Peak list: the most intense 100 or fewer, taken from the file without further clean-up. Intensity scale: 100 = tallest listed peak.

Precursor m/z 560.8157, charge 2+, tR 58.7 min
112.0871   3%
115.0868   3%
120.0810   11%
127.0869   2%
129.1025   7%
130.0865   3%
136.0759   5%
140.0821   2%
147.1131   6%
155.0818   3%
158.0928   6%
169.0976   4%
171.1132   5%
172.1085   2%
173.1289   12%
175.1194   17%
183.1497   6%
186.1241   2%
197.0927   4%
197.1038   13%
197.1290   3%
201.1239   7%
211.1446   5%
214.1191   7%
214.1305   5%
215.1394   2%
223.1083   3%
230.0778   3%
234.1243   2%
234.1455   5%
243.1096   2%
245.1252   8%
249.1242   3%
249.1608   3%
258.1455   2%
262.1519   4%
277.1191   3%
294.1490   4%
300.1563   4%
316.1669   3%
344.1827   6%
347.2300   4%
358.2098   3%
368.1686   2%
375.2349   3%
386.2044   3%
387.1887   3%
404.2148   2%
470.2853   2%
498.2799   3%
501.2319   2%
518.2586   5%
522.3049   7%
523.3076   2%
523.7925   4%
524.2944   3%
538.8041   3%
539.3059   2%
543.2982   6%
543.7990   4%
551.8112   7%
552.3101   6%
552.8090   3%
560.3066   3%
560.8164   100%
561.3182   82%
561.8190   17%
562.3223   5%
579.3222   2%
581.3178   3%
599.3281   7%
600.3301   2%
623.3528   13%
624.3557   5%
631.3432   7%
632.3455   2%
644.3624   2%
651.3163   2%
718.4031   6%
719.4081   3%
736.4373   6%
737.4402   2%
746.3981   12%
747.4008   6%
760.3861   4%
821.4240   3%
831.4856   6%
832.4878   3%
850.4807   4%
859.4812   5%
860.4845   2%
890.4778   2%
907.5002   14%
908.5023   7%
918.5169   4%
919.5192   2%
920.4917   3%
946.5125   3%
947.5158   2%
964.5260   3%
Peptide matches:
  GRGNLTFLSR [confident]
PTMs: none | Elemental formula: C48H81N17O14 | Bond coverage: 8 of 9 | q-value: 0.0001
Identified fragments: R-NH3 immonium (112.09) | F immonium (120.08) | y1-NH3 (158.09) | LS-CO internal (173.13) | y1 (175.12) | b2-NH3 (197.10) | LT-H2O internal (197.13) | LS internal (201.12) | b2 (214.13) | LT internal (215.14) | y2-NH3 (245.13) | TF internal (249.12) | y2 (262.15) | y3-NH3 (358.21) | b4-NH3 (368.17) | y3 (375.23) | GNLT internal (386.20) | a5 (470.29) | b5 (498.28) | y4 (522.30) | y4 M+1 (523.31) | y9-NH3^2 (523.79) | y9-NH3^2 M+1 (524.29) | prec-H2O^2 (551.81) | prec-H2O^2 M+1 (552.31) | prec-H2O^2 M+2 (552.81) | prec^2 (560.82) | prec^2 M+1 (561.32) | prec^2 M+2 (561.82) | prec^2 M+3 (562.32) | b6-H2O (581.32) | b6 (599.33) | b6 M+1 (600.33) | y5 (623.35) | y5 M+1 (624.36) | a7 (718.40) | a7 M+1 (719.41) | y6 (736.44) | y6 M+1 (737.44) | b7 (746.40) | b7 M+1 (747.40) | a8 (831.49) | a8 M+1 (832.49) | y7 (850.48) | b8 (859.48) | b8 M+1 (860.48) | y8-NH3 (890.48) | y8 (907.50) | y8 M+1 (908.50) | a9 (918.52) | a9 M+1 (919.52) | b9 (946.51) | b9 M+1 (947.52)
Probably co-isolated: VNFELNQEK (2+, m/z 560.79): y1 (147.11) | b2 (214.12) | y3 (404.21) | y4 (518.26) | y5 (631.34) | y6 (760.39)

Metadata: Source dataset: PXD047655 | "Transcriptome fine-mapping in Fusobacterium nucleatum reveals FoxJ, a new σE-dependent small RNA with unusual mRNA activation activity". The sample was taken from Fusobacterium nucleatum subsp. nucleatum ATCC 23726. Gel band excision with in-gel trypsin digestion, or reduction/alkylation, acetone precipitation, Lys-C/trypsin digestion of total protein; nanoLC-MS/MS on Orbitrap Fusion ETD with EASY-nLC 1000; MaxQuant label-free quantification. The proteins had been digested by trypsin. Instrument = Orbitrap Fusion; fragmentation = HCD.